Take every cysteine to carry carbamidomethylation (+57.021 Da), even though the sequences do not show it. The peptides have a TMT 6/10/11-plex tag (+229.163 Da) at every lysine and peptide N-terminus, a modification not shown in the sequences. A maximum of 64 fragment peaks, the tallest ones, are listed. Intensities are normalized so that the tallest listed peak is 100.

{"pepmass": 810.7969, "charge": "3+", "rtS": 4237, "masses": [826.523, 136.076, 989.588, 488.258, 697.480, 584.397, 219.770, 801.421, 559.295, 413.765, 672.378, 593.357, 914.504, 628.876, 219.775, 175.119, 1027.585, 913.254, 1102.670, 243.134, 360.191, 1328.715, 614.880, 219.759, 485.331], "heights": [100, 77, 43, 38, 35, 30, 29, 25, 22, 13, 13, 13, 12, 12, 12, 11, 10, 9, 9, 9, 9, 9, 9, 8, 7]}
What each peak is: 826.523 [b6], 136.076 [Y immonium], 989.588 [b7], 488.258 [y5], 697.480 [b5], 584.397 [b4], 801.421 [y8], 559.295 [y6], 672.378 [y7], 914.504 [y9], 175.119 [y1], 1027.585 [y10], 1102.670 [b8], 243.134 [internal LE], 1328.715 [y13], 485.331 [b3]
Peptide: LAAVLEYLTAEILELAGNAAR, 99%
Molecular formula: C107[13C]4H185N26[15N]O33; Calculated monoisotopic mass: 2429.3733 Da; Precursor error: -1.8 ppm; Share of listed intensity explained: 80%; Backbone bonds with an ion: 13 of 20; Measured neutral mass: 2429.369 Da

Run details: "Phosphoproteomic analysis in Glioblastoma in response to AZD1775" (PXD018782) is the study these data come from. The material is from Homo sapiens. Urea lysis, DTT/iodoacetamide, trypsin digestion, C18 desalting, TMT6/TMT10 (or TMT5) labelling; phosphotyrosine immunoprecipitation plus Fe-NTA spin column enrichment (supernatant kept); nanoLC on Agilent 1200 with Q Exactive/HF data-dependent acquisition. The digesting enzyme was trypsin. These are HCD spectra.